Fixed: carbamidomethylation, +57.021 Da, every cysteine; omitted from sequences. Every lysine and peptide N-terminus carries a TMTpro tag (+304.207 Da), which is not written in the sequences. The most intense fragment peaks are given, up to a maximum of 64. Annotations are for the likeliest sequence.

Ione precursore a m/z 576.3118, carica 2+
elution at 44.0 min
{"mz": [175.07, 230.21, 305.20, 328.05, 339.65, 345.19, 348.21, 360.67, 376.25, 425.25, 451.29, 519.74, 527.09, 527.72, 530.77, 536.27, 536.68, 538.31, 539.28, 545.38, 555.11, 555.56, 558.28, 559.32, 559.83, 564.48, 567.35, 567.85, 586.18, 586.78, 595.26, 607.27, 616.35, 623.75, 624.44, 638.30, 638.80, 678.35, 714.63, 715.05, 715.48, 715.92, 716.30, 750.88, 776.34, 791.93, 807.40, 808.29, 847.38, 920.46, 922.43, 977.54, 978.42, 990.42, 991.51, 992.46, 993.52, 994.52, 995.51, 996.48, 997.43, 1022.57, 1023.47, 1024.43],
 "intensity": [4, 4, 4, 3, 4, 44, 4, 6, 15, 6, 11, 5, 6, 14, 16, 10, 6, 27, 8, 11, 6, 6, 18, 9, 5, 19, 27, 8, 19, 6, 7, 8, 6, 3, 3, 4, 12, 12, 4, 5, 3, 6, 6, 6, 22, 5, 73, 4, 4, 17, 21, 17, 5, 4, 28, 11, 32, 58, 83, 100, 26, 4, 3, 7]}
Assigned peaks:
* 175.07 = y1+
* 345.19 = y3+
* 348.21 = a1+
* 376.25 = b1+
* 536.27 = b2+
* 545.38 = y5+
* 567.35 = p-H2O++
* 607.27 = b3+
* 616.35 = y6+
* 678.35 = b4+
* 776.34 = y7+
* 807.40 = b5+
* 808.29 = b5+ isotope
* 920.46 = b6+
* 977.54 = b7+
* 978.42 = b7+ isotope
Match: ACAAELGR
Posterior probability: 0.99
Other contenders: n/a
Modified residues: only the fixed ones | Monoisotopic mass: 1150.6089 Da | Backbone bonds with an ion: 7 of 7 | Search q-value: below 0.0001 | Source protein: Bona fide RidA/YjgF/TdcF/RutC subgroup (KY5_6126, A0A291QI40) | Residues: 88-95 | Organism: Streptomyces formicae

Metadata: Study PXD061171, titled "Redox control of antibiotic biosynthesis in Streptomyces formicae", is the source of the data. The sample was prepared from Streptomyces formicae. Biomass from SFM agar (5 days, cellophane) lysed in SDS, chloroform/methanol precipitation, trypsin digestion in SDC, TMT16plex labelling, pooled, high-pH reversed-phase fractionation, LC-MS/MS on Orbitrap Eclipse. The sample: material: whole-cell biomass; medium: SFM agar; time: 5 days growth. Protease used: trypsin. Tandem mass spectra were obtained on Orbitrap Eclipse by means of CID fragmentation. The fragment scans are low resolution (about ±0.5 m/z).